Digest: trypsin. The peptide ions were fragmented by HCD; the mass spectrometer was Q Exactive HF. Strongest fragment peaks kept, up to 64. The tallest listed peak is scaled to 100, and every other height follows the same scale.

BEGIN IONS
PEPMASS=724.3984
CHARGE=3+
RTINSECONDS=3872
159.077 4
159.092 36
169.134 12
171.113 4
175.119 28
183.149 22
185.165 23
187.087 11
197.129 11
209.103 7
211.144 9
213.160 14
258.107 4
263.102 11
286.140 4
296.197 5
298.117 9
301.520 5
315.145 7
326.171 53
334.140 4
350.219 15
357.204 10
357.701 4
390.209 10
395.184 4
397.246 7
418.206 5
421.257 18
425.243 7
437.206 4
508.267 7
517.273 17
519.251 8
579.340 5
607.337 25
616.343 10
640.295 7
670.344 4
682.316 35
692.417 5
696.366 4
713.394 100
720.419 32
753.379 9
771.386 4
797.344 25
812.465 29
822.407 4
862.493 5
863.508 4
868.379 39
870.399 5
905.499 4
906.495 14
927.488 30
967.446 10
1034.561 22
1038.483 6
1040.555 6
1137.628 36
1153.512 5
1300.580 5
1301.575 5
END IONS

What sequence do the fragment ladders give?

Neutral precursor mass: 2170.173 Da, from m/z 724.3984 at charge 3+.

Stepping through the y ions from the C-terminus, beginning from water plus a proton (19.018):
y1 175.119: +156.101 = R
y3 418.206: +243.087 = possibly D + Q, or E + N, or G + W
y4 517.273: +99.067 = V
y5 616.343: +99.070 = V
y6 713.394: +97.051 = P
y7 812.465: +99.071 = V
y8 927.488: +115.023 = D
y10 1137.628: +210.140 = possibly L/I + P
What remains between the final y ion and the whole peptide (MH+)? 1033.55 = a gap (residues unknown)

Here is the b series, read from the N-terminus and starting from a proton (1.007):
b2 213.160: +212.153 = possibly L/I + V
b3 350.219: +137.059 = H
b4 421.257: +71.038 = A
b5 607.337: +186.080 = W
b6 720.419: +113.082 = L/I
b7 906.495: +186.076 = W
b8 1034.561: +128.066 = Q

So far the sequence reads {212.153}HAWLWQ{210.140}DVPVV{243.087}R, with masses in place of the unread parts. Read L as L or I.

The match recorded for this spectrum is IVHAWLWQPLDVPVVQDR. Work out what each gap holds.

IV weighs 212.152, for the gap of 212.153.
PL weighs 210.137, for the gap of 210.140.
QD weighs 243.086, for the gap of 243.087.
Peptide mass: 2170.169 Da (calculated).

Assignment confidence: 99%
Fragment assignments:
mz,ion
175.119,y1
418.206,y3
517.273,y4
616.343,y5
713.394,y6
357.204,y6++
812.465,y7
927.488,y8
1137.628,y10
213.160,b2
350.219,b3
421.257,b4
607.337,b5
720.419,b6
906.495,b7
1034.561,b8
696.366,y6-NH3
185.165,a2
579.340,a5
169.134,internal-VP-CO
183.149,internal-PL-CO
197.129,internal-VP
209.103,internal-HA
211.144,internal-PL
296.197,internal-VPV
315.145,internal-WQ
326.171,internal-PLD
395.184,internal-HAW
425.243,internal-PLDV
508.267,internal-HAWL
159.092,imm. W